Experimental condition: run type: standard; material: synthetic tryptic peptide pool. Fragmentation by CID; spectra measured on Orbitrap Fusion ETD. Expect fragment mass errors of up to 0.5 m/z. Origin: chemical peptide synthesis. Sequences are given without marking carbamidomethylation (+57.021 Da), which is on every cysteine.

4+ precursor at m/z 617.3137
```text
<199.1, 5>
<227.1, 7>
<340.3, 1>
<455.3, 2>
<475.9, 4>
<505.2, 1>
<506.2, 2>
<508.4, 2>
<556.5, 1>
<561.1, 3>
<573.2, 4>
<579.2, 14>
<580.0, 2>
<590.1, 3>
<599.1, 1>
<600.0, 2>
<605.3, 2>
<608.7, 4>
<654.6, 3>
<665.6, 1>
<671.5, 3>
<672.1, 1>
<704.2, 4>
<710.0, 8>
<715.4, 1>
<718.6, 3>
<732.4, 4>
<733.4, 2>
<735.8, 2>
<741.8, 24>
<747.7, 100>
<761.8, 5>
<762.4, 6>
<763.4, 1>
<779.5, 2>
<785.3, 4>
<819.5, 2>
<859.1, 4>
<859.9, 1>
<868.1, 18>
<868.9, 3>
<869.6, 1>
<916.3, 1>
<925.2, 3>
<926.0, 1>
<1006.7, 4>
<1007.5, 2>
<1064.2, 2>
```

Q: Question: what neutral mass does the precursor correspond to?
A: First m/z − 1.00728, then × 4: 2465.226 Da.

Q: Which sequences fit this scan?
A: {"LLIDYNPDSQELDFRHYSIK": "secure"}

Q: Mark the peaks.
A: 199.1 -> a2; 227.1 -> b2; 475.9 -> y7 2+; 579.2 -> y14 3+; 590.1 -> y9 2+; 654.6 -> y10 2+; 671.5 -> y16 3+; 710.0 -> y17 3+ or y11-NH3 2+; 718.6 -> y11 2+; 732.4 -> b6; 733.4 -> b6 isotope; 741.8 -> y18-NH3 3+ or y18-H2O 3+; 747.7 -> y18 3+; 761.8 -> y12 2+; 859.1 -> y14-H2O 2+; 868.1 -> y14 2+; 925.2 -> y15 2+; 1006.7 -> y16 2+